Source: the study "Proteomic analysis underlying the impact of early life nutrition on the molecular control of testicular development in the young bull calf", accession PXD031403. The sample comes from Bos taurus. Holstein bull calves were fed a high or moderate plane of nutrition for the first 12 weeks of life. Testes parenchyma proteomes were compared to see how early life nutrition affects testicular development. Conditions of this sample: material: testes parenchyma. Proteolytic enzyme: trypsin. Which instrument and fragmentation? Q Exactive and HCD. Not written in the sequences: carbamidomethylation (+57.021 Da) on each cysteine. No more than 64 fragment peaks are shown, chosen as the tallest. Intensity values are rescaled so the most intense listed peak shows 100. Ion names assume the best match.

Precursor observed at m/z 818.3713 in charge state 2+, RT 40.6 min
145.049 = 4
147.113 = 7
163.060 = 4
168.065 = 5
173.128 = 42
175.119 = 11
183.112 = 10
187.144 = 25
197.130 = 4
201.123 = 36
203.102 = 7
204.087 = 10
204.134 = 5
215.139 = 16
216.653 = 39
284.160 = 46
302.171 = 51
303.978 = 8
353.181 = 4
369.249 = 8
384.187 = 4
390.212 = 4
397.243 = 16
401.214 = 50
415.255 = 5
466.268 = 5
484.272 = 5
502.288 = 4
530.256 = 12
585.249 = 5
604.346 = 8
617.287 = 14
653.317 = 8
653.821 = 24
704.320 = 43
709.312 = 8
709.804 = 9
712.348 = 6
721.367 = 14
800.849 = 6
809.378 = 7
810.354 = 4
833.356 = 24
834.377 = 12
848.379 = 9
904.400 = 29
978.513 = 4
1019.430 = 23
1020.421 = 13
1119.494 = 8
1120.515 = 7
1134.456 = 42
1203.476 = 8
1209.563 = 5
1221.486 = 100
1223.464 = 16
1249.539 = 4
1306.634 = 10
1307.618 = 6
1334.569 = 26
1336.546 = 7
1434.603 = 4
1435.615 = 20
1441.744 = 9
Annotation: y1 +R 175.119, y3 +PE 401.214, y4 +E 530.256, y5 +S 617.287, y6 +S 704.320, y7 +E 833.356, y8 +A 904.400, y9 +D 1019.430, y10 +D 1134.456, y11 +S 1221.486, y12 +L 1334.569, y13 +T 1435.615, b2 +SL 201.123, b3 +T 302.171, b4 +L 415.255, b5 +S 502.288, y3-NH3 384.187, y11-H2O 1203.476, y13-H2O 2+ 709.312, y13-NH3 2+ 709.804, b2-H2O 183.112, b3-H2O 284.160, b4-H2O 397.243, b5-H2O 484.272, a2 173.128, int LT-CO 187.144, int LT-H2O 197.130, int LT 215.139
Likeliest peptide: SLTLSDDAESSEPER [99%]
Modified residues: none
Calculated mass: 1634.7271 Da
Source protein: Biorientation of chromosomes in cell division 1 like 1 (BOD1L1, A0AAA9T5M5)